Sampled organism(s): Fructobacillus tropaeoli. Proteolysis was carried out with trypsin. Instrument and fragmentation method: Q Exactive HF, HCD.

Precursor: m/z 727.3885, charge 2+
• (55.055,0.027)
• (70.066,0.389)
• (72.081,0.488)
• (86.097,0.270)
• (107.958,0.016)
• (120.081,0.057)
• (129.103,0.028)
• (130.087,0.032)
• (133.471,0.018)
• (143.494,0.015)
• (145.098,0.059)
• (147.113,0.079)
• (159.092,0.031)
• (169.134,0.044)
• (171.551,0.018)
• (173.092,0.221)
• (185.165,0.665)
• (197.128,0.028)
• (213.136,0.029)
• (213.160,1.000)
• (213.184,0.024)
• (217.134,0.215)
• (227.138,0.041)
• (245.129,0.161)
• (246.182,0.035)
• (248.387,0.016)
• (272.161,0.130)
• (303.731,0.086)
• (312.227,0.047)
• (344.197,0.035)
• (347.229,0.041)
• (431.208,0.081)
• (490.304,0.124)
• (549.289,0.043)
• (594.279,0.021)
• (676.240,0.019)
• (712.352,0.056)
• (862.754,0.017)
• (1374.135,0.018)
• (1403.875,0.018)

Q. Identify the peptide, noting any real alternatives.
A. {"VIVPFWYSDTVK": "99%"}

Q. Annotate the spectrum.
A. 213.160 b2; 185.165 a2; 72.081 imm V; 70.066 imm P; 86.097 imm L/I; 217.134 int(PF-CO); 245.129 int(PF); 431.208 int(PFW); 147.113 y1; 120.081 imm F; 712.352 y6; 312.227 b3; 169.134 int(VP-CO); 549.289 y5; 347.229 y3; 344.197 int(VPF); 246.182 y2; 130.087 y1-NH3; 159.092 imm W; 197.128 int(VP); 129.103 y1-H2O